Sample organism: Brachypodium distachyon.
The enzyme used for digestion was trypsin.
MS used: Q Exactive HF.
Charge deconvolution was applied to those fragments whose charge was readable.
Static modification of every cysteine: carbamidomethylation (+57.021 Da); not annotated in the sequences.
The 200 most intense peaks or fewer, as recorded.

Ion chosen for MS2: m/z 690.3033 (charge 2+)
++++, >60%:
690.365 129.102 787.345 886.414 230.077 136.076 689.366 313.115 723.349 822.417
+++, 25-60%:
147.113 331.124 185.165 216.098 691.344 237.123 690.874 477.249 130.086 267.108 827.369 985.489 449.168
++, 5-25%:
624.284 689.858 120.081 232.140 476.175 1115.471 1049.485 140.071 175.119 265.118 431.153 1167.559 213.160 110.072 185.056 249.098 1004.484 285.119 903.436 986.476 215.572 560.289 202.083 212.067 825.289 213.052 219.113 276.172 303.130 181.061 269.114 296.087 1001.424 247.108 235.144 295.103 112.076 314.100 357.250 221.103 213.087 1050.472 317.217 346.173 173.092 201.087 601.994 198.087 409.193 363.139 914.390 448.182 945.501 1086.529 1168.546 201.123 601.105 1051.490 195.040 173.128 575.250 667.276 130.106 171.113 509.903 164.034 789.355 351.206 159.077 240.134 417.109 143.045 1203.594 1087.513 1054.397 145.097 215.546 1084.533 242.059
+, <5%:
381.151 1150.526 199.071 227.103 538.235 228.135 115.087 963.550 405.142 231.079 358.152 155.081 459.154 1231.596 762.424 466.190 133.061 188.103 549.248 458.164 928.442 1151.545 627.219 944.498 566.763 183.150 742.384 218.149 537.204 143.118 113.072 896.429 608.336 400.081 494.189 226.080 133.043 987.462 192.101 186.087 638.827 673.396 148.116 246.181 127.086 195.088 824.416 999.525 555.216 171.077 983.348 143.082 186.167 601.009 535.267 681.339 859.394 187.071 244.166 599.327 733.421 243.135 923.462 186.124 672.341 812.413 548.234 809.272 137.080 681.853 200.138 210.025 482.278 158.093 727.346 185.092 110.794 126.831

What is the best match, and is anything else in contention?
DNTYVYM[Oxidation]CGLK, almost certain

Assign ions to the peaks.
147.113 y(1) | 317.217 y(3) | 477.249 y(4) | 624.284 y(5) | 787.345 y(6) | 886.414 y(7) | 1049.485 y(8) | 1150.526 y(9) | 230.077 b(2) | 331.124 b(3) | 494.189 b(4) | 129.102 y(1)-18 | 130.086 y(1)-17 | 560.289 y(5)-64 | 723.349 y(6)-64 | 822.417 y(7)-64 | 1086.529 y(9)-64 | 566.763 y(9)-18^2+ | 212.067 b(2)-18 | 213.052 b(2)-17 | 313.115 b(3)-18 | 314.100 b(3)-17 | 476.175 b(4)-18 | 575.250 b(5)-18 | 202.083 a(2) | 303.130 a(3) | 466.190 a(4) | 133.043 imm C(cam) | 136.076 imm Y | 130.106 y(1)-18 iso1 | 137.080 imm Y iso1 | 148.116 y(1) iso1 | 231.079 b(2) iso1

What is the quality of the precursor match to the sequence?
The error is +1.7 ppm relative to the theoretical m/z of 690.3021.